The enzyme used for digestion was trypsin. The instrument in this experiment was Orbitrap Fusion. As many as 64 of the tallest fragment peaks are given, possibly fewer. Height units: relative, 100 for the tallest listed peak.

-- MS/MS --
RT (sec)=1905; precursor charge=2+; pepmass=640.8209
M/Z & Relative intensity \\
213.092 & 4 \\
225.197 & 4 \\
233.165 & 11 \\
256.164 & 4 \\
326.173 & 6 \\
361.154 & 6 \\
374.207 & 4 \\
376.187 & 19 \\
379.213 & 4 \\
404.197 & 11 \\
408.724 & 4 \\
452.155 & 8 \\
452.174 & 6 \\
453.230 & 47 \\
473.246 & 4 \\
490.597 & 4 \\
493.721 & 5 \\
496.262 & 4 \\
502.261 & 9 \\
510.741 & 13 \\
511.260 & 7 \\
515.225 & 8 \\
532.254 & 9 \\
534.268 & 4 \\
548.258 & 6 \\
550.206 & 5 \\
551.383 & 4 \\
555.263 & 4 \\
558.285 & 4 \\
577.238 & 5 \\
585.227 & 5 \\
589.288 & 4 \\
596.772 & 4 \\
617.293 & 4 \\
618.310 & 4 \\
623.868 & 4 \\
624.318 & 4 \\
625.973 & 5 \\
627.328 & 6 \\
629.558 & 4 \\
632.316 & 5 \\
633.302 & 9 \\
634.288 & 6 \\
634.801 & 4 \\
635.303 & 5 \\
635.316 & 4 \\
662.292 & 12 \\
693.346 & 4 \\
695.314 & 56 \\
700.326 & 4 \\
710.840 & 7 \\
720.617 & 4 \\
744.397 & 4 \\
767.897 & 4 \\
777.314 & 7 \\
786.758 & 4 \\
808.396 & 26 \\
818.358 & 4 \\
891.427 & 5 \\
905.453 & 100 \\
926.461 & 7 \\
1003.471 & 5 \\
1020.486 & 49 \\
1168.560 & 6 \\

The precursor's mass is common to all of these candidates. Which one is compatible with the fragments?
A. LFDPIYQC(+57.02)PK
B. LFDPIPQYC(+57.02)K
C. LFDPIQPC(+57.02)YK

The answer is LFDPIYQC(+57.02)PK, option A. Compare the matched b and y ions: 10 for A, 8 for B and 8 for C.

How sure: secure
Marked peaks: 233.165 [a2], 326.173 [int DPI], 374.207 [int PIY], 376.187 [b3], 404.197 [y3], 453.230 [y7^2+], 473.246 [b4], 502.261 [int PIYQ], 510.741 [y8^2+], 515.225 [y4-NH3], 532.254 [y4], 632.316 [parent-NH3^2+], 662.292 [int PIYQC(+57.02)], 695.314 [y5], 808.396 [y6], 905.453 [y7], 1003.471 [y8-NH3], 1020.486 [y8]